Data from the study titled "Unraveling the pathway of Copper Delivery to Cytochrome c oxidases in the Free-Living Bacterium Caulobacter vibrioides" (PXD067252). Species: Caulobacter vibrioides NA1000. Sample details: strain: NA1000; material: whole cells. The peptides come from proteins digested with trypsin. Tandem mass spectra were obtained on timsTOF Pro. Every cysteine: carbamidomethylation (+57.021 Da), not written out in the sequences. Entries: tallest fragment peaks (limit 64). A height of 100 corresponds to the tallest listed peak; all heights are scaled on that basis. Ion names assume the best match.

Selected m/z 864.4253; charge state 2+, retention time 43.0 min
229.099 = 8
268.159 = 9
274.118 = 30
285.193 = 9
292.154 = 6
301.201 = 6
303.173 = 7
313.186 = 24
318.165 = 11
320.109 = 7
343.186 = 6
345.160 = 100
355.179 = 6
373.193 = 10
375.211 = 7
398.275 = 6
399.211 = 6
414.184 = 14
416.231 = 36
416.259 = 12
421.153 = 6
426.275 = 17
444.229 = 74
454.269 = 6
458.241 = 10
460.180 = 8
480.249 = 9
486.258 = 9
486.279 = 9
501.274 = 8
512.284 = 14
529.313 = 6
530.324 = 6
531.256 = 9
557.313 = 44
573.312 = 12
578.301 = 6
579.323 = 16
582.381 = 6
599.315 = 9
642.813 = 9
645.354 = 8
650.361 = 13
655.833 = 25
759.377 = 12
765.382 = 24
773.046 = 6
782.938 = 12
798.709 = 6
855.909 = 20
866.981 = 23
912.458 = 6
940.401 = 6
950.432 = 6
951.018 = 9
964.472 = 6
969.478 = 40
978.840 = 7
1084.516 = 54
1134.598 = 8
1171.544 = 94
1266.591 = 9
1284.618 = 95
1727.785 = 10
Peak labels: 303.17 = y3 +AGR, 416.26 = y4 +L, 579.32 = y5 +Y, 650.36 = y6 +A, 765.38 = y7 +D, 912.46 = y8 +F, 969.48 = y9 +G, 1084.52 = y10 +D, 1171.54 = y11 +S, 1284.62 = y12 +L, 642.81 = y12^2, 274.12 = b3 +AMA, 345.16 = b4 +A, 444.23 = b5 +V, 557.31 = b6 +L, 759.38 = b8 +SD, 1266.59 = y12-18, 416.23 = a5, 529.31 = a6, 855.91 = precursor-17^2, 373.19 = int(MAAV)
Possible peptides:
1. AMAAVLSDGFDAYLAGR (99%)
PTMs: none; Formula: C76H118N20O24S; Theoretical neutral mass: 1726.8349 Da; Mass error: +0.7 ppm; Intensity explained: 64%; Bonds covered: 12 of 16; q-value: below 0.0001; Protein's organism: Caulobacter vibrioides; Residues whose order the peaks leave open: A1-A3, A15-R17